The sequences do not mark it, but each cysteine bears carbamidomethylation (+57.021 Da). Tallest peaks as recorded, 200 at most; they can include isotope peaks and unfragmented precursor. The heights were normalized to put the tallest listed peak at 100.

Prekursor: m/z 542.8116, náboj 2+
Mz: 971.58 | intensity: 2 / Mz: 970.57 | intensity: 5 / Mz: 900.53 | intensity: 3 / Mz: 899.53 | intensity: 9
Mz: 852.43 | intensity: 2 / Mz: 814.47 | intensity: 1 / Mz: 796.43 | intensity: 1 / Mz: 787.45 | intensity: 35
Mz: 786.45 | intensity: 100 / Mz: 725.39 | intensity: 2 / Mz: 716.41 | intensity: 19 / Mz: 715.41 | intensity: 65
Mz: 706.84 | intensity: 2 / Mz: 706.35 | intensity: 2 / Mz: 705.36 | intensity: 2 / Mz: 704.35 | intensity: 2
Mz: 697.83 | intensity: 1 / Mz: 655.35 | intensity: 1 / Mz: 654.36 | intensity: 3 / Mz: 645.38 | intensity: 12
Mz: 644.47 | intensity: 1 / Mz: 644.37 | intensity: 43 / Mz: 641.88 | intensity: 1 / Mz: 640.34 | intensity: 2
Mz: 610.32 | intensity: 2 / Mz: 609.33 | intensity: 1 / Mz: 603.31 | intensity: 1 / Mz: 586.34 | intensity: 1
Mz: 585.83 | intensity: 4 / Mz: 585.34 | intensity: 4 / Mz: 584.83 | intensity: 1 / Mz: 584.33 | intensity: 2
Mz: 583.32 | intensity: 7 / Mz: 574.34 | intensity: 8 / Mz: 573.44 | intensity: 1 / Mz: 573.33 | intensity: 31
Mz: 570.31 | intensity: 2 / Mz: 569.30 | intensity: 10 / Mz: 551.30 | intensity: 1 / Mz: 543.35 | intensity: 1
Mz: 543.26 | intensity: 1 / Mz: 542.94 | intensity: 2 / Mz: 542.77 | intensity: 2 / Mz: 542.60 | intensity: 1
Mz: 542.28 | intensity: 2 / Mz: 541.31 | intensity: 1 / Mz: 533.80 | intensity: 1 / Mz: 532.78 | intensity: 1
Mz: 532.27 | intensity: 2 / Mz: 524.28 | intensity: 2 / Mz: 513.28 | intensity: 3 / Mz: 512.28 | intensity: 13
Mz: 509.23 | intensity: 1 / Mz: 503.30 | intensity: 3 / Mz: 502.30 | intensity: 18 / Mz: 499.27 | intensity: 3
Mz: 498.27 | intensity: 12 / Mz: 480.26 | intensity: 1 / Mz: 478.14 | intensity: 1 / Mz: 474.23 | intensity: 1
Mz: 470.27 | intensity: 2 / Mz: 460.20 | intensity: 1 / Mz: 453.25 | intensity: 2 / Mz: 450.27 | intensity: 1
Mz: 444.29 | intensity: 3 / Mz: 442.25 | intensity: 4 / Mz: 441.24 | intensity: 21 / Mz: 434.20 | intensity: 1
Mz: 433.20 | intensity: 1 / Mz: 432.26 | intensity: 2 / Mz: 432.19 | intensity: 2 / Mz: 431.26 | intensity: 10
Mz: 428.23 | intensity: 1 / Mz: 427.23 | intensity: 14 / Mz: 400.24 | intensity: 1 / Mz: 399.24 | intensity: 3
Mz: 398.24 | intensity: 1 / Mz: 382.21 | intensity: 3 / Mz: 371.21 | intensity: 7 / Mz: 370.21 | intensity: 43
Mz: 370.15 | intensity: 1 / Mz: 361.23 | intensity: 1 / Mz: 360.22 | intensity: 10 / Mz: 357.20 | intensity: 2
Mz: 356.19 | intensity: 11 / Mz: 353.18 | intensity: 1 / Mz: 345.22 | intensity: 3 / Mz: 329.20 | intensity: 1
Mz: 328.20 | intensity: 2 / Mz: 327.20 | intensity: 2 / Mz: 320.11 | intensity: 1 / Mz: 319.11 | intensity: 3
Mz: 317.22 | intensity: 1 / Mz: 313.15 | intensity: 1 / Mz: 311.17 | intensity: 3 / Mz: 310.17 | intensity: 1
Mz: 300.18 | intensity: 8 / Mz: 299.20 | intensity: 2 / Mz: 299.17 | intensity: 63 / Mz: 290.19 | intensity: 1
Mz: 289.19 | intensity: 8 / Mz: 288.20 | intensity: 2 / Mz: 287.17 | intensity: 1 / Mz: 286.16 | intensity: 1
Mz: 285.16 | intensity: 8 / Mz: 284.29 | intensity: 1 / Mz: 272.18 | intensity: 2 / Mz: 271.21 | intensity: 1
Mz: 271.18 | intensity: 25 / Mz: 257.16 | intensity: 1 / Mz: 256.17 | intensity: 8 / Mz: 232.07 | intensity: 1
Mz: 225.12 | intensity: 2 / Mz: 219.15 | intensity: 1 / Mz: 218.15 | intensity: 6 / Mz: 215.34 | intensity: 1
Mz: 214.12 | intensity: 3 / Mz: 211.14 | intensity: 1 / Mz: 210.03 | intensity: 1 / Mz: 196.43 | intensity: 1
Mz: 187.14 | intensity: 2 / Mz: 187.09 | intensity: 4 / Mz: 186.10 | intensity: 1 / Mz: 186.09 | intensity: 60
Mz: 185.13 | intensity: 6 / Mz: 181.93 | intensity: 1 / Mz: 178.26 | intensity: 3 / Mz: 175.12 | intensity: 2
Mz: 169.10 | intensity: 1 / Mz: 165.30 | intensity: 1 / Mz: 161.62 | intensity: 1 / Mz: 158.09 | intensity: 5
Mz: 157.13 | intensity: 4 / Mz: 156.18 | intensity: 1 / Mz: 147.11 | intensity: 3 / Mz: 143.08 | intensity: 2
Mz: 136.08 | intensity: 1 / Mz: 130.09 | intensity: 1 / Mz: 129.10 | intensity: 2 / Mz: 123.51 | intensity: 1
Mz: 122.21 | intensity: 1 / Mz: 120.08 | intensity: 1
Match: [Carbamyl]-AAIAAAAAAAAAK, 90%
Modified residues: carbamylation on the N-terminus; Molecular formula: C46H81N15O15; Error: +4.6 ppm; Cleavages seen: 12 of 12; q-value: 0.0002; Protein match: Large ribosomal subunit protein eL14 (Rpl14, Q9CR57); Location: 148-160; Taxon: Mus musculus; Stretches of unproven order: none
Ion assignments: y1-H2O+ = 129.10 | y1-NH3+ = 130.09 | internal AA = 143.08 | y1+ = 147.11 | internal AI-CO = 157.13 | a2+ = 158.09 | internal AI = 185.13 | b2+ = 186.09 | b2+ isotope = 187.09 | internal AAA = 214.12 | y2+ = 218.15 | y2+ isotope = 219.15 | internal AIA = 256.17 | a3+ = 271.18 | a3+ isotope = 272.18 | internal AAAA = 285.16 | internal AAAA isotope = 286.16 | y7++ = 287.17 | y3+ = 289.19 | y3+ isotope = 290.19 | b3+ = 299.17 | b3+ isotope = 300.18 | internal AIAA = 327.20 | y4+ = 360.22 | y4+ isotope = 361.23 | b4+ = 370.21 | b4+ isotope = 371.21 | y5+ = 431.26 | y5+ isotope = 432.26 | b5+ = 441.24 | b5+ isotope = 442.25 | y11++ = 450.27 | y6+ = 502.30 | y6+ isotope = 503.30 | b6+ = 512.28 | b6+ isotope = 513.28 | parent-H2O++ = 533.80 | y7+ = 573.33 | y7+ isotope = 574.34 | b7+ = 583.32 | b7+ isotope = 584.33 | y8+ = 644.37 | y8+ isotope = 645.38 | b8+ = 654.36 | y9+ = 715.41 | y9+ isotope = 716.41 | b9+ = 725.39 | y10+ = 786.45 | y10+ isotope = 787.45 | b10+ = 796.43 | y11+ = 899.53 | y11+ isotope = 900.53 | y12+ = 970.57 | y12+ isotope = 971.58

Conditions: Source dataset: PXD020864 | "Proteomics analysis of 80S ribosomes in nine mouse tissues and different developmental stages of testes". The sample was taken from Mus musculus. Sample details: material: kidney; time: adult; extract: 80S ribosome (monosome) proteins. The digestion used trypsin. Spectra were acquired by HCD fragmentation; the instrument was Orbitrap Fusion Lumos.